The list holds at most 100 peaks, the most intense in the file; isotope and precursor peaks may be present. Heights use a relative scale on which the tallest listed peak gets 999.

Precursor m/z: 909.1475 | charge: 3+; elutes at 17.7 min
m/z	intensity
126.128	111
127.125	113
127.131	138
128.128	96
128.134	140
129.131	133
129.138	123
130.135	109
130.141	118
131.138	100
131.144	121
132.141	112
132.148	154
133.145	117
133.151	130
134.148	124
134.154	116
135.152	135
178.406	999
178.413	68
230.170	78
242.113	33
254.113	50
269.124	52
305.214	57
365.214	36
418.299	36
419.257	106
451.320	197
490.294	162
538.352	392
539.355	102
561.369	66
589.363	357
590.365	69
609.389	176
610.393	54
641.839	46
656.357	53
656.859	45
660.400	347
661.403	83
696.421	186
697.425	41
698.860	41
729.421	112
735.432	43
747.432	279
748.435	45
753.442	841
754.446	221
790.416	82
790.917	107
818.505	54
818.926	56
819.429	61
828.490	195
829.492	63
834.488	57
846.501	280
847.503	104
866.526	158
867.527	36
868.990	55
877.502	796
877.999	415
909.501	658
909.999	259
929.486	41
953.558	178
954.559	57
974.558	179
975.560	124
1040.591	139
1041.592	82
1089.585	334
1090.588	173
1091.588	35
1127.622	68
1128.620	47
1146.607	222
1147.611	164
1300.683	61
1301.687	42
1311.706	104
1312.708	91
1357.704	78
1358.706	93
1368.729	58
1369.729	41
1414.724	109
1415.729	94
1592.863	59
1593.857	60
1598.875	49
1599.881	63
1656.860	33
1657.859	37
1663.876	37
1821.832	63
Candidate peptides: {"(tmtpro)-NAVASVQN(deam)GPGGGPSSSSIGSASK(tmtpro)": 0.99}
PTMs: a TMTpro tag on the N-terminus, deamidation on N8 and a TMTpro tag on K24; Molecular formula: C101[13C]14H191N29[15N]4O42; Theoretical neutral mass: 2724.4175 Da; Share of listed intensity explained: 71%; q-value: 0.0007; Protein: THO complex subunit 2 (THOC2, Q8NI27); Position in protein: 1195-1218; Neutral mass: 2724.421 Da
Labelled peaks: reporter 126.128, reporter 127.125, reporter 127.131, reporter 128.128, reporter 128.134, reporter 129.131, reporter 129.138, reporter 130.135, reporter 130.141, reporter 131.138, reporter 131.144, reporter 132.141, reporter 132.148, reporter 133.145, reporter 133.151, reporter 134.148, reporter 134.154, reporter 135.152, GPS internal 242.113, GPGG internal 269.124, tag ion 305.214, b1 419.257, y1 451.320, b2 490.294, y2 538.352, y2 iso1 539.355, a3 561.369, b3 589.363, b3 iso1 590.365, y3 609.389, y3 iso1 610.393, y11(2+) 656.357, y11(2+) iso1 656.859, b4 660.400, b4 iso1 661.403, y4 696.421, y4 iso1 697.425, b5-H2O 729.421, y5-H2O 735.432, b5 747.432, b5 iso1 748.435, y5 753.442, y5 iso1 754.446, y15(2+) 790.416, y15(2+) iso1 790.917, a6 818.505, y16(2+) 818.926, y16(2+) iso1 819.429, b6-H2O 828.490, b6-H2O iso1 829.492, b6 846.501, b6 iso1 847.503, y6 866.526, y6 iso1 867.527, y7 953.558, y7 iso1 954.559, b7 974.558, b7 iso1 975.560, y8 1040.591, y8 iso1 1041.592, b8 1089.585, b8 iso1 1090.588, b8 iso2 1091.588, y9 1127.622, y9 iso1 1128.620, b9 1146.607, b9 iso1 1147.611, b11 1300.683, b11 iso1 1301.687, y11 1311.706, y11 iso1 1312.708, b12 1357.704, b12 iso1 1358.706, y12 1368.729, y12 iso1 1369.729, b13 1414.724, b13 iso1 1415.729

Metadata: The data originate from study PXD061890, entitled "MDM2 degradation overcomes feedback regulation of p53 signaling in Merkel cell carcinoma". Taxonomy: Homo sapiens. Protein cleavage by trypsin. Data were collected with HCD fragmentation on Orbitrap Fusion Lumos.